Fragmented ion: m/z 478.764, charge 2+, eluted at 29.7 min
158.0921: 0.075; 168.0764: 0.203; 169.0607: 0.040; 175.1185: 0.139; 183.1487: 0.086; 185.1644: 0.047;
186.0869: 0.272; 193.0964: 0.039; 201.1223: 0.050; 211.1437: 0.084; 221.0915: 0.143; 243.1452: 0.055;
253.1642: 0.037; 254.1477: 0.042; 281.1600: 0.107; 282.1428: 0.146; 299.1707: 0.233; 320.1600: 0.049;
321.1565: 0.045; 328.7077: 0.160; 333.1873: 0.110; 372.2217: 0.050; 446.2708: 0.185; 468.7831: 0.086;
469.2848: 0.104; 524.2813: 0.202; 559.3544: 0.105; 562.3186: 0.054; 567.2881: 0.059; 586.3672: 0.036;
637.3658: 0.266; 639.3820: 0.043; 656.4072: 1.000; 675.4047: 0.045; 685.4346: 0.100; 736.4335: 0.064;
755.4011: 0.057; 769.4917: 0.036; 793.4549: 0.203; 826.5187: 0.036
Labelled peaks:
158.0921	y1-NH3
175.1185	y1
193.0964	a2
221.0915	b2
320.1600	b3
321.1565	y2-NH3
524.2813	y4
637.3658	y5
736.4335	y6
793.4549	y7
Leading candidate: YGVLSVYR
ID confidence: confident
Formula: C45H69N11O12 | Monoisotopic mass: 955.5127 Da | Matched intensity: 25% | Backbone bonds with an ion: 5 of 7 | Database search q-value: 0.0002
Probable second peptide in the scan: QGIPLITGR [z=2] - b2 186.0869, b3 299.1707, y3 333.1873, y4 446.2708, y5 559.3544, y6 656.4072, y7 769.4917

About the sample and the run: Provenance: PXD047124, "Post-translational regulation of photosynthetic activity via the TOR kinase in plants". The sample originates from Nicotiana benthamiana. Enzyme: trypsin. MS instrument: Q Exactive | fragmentation: HCD.